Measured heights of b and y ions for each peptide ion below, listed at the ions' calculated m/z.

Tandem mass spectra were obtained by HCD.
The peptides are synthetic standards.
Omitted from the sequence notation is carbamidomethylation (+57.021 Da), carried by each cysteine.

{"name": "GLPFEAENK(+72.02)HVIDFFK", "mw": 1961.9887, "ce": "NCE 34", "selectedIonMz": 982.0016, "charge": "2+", "ms2": [[147.1128, 999, "y1"], [171.1128, 152, "b2"], [268.1656, 310, "b3"], [294.1812, 851, "y2"], [441.2496, 696, "y3"], [556.2766, 801, "y4"], [615.3137, 79, "b6"], [669.3607, 904, "y5"], [710.3670, 183, "y11^2+"], [768.4291, 543, "y6"], [774.8883, 144, "y12^2+"], [848.4225, 135, "y13^2+"], [896.9489, 914, "y14^2+"], [905.4880, 723, "y7"], [1105.6040, 476, "y8"], [1195.5742, 252, "b10"], [1219.6470, 662, "y9"], [1294.6426, 324, "b11"], [1348.6896, 514, "y10"], [1419.7267, 620, "y11"], [1548.7693, 446, "y12"], [1695.8376, 273, "y13"], [1792.8905, 118, "y14"]]}

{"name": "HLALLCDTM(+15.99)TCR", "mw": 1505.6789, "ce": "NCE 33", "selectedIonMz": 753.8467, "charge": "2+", "ms2": [[175.1190, 245, "y1"], [251.1503, 999, "b2"], [322.1874, 272, "b3"], [435.2714, 231, "b4"], [548.3555, 93, "b5"]]}

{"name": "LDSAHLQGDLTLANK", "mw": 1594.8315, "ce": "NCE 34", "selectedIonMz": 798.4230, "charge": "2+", "ms2": [[147.1128, 999, "y1"], [229.1183, 269, "b2"], [261.1557, 172, "y2"], [316.1503, 290, "b3"], [387.1874, 360, "b4"], [524.2463, 285, "b5"], [546.3246, 670, "y5"], [637.3304, 282, "b6"], [659.4086, 568, "y6"], [1209.6586, 175, "y11"]]}